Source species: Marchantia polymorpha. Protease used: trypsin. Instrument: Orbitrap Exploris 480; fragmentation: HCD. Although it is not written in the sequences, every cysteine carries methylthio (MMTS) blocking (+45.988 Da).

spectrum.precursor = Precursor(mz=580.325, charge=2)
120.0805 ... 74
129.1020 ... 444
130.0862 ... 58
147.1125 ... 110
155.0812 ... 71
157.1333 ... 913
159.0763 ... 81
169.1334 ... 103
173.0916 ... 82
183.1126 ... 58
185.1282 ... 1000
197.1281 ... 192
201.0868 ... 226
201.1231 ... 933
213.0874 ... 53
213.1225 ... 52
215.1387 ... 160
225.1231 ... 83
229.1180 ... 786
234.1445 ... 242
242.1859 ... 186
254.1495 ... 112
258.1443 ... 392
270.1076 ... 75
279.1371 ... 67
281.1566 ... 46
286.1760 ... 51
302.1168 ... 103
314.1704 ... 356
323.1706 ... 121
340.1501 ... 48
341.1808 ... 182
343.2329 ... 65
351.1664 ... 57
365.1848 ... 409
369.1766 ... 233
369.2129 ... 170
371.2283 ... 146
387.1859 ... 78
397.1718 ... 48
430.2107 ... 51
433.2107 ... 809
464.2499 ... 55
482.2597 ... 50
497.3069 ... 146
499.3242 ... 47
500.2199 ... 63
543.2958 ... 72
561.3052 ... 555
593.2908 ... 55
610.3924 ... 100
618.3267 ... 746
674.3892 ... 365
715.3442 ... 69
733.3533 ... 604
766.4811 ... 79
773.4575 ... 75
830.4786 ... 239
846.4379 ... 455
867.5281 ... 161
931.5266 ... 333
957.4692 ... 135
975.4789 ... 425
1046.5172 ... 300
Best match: VETGVIKPGM(ox)L
How sure: very likely
Competing matches: VETGVIKP(ox)GML (long shot)
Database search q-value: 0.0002
Precursor neutral mass: 1158.635 Da
Cleavage: one end was not made by the enzyme
Matched peaks (first sequence): [(201.1231, "a2"), (433.2107, "y4"), (229.1180, "b2"), (561.3052, "y5"), (258.1443, "internal-TGV"), (674.3892, "y6"), (931.5266, "y9"), (830.4786, "y8"), (369.1766, "b4-H2O"), (369.2129, "y4-CH4SO"), (867.5281, "y9-CH4SO"), (215.1387, "y2-CH4SO"), (371.2283, "internal-TGVI"), (497.3069, "y5-CH4SO"), (302.1168, "internal-PGM(ox)"), (610.3924, "y6-CH4SO"), (766.4811, "y8-CH4SO"), (387.1859, "b4"), (773.4575, "y7"), (279.1371, "y2"), (430.2107, "internal-KPGM(ox)"), (281.1566, "y5^2")]